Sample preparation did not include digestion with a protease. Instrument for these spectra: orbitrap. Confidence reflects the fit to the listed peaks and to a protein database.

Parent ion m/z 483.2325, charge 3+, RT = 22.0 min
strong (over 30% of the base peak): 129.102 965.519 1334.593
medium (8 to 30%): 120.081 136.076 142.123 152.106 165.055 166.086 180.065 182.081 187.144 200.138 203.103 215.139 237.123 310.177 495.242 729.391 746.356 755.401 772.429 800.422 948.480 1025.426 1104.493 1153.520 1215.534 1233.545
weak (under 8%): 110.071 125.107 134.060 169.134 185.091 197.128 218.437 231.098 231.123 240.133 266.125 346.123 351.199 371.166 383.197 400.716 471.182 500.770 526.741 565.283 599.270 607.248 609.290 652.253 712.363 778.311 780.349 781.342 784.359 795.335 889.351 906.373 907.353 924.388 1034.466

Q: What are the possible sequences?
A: LTEDDKHNNAKY
Estimated probability: 0.99

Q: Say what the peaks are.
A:
- 110.071: Imm-H
- 136.076: Imm-Y
- 182.081: y1
- 187.144: a2
- 197.128: b2-H2O
- 215.139: b2
- 310.177: y2
- 346.123: internal-TED
- 495.242: y8(2+)
- 609.290: y5
- 746.356: y6
- 1104.493: y9
- 1215.534: y10-H2O
- 1233.545: y10
- 1334.593: y11

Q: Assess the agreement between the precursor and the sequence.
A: The calculated m/z equals 483.2319; accordingly, the error equals +1.2 ppm.

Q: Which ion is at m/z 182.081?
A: At m/z 182.081: y1, corresponding to the last residue (Y), charge 1+.

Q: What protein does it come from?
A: Plastin-3 (PLS3, P13797), residues 577 to 588.

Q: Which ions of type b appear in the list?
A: b2.